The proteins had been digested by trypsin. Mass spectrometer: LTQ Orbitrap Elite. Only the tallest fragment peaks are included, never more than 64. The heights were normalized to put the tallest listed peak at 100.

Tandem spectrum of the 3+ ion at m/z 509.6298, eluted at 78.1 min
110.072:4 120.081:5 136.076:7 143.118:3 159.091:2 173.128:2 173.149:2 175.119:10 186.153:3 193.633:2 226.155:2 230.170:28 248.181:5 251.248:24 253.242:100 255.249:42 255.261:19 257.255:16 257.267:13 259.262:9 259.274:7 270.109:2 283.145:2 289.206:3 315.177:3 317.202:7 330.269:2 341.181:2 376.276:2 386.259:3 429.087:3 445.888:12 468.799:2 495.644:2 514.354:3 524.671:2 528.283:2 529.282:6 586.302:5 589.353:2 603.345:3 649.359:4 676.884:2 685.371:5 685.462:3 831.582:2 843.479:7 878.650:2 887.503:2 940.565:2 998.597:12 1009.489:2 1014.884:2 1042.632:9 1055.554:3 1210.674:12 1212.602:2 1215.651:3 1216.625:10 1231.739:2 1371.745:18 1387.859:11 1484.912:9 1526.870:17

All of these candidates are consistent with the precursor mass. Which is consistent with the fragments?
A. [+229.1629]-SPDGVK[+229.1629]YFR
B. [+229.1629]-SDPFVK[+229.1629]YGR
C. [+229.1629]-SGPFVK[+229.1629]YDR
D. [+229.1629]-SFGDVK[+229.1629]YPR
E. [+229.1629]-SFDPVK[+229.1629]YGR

It's A: [+229.1629]-SPDGVK[+229.1629]YFR. Count the b and y ions that match: 10 for A, 6 for B, 4 for C, 4 for D and 4 for E.

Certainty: 99%
Marked peaks:
175.119 y1
998.597 y6
1210.674 y8
317.202 b1
529.282 b3
586.302 b4
685.371 b5
1042.632 b6
603.345 b7(2+)
676.884 b8(2+)
289.206 a1
386.259 a2
1526.870 precursor
120.081 immonium F
136.076 immonium Y
230.170 cleaved tag